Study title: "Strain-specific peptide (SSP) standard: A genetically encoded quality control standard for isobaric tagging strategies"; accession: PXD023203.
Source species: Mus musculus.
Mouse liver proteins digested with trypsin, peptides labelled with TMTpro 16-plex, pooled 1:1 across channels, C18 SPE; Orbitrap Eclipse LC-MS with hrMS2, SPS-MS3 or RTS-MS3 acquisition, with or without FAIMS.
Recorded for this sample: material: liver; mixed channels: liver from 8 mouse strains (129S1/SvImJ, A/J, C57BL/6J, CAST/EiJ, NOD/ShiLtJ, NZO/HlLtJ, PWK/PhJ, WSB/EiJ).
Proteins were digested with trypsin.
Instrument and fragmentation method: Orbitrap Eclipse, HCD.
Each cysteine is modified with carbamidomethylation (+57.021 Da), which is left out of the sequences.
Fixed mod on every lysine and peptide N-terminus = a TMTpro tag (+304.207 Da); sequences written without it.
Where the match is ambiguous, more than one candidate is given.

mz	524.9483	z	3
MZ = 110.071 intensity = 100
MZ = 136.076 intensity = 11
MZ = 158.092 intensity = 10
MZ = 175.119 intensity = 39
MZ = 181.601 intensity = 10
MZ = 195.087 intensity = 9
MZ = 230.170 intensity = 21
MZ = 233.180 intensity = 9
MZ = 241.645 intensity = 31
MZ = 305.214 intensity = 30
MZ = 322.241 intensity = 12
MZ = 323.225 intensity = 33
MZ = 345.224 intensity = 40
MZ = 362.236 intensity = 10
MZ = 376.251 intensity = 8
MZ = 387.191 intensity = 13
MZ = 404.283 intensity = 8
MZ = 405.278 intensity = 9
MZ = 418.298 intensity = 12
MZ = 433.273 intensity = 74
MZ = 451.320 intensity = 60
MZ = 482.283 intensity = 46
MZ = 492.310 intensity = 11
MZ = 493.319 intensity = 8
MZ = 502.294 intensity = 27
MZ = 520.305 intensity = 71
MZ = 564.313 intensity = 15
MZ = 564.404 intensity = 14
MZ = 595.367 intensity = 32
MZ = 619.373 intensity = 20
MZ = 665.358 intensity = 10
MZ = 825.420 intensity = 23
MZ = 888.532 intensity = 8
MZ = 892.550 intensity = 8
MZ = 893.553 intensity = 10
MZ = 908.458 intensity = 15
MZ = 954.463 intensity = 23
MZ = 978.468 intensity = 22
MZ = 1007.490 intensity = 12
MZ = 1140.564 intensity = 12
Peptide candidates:
  QSVES(+27.99)DIHGLR [0.90]
Calculated monoisotopic mass: 1571.8228 Da
Mass error: +0.2 ppm
Matched intensity: 67%
Bonds covered: 8 of 10
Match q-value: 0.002
Species: Mus musculus
Neutral mass: 1571.823 Da
Stretches of unproven order: S5-D6, G9-L10
Marked peaks: immonium H 110.07, y1-NH3+ 158.09, y1+ 175.12, internal HG 195.09, y4++ 241.65, cleaved tag 305.21, y3+ 345.22, a1+ 405.28, b1+ 433.27, y4+ 482.28, a2+ 492.31, b2-H2O+ 502.29, b2+ 520.31, y5+ 595.37, b3+ 619.37, y7+ 825.42, y8+ 954.46, b6+ 978.47, y10+ 1140.56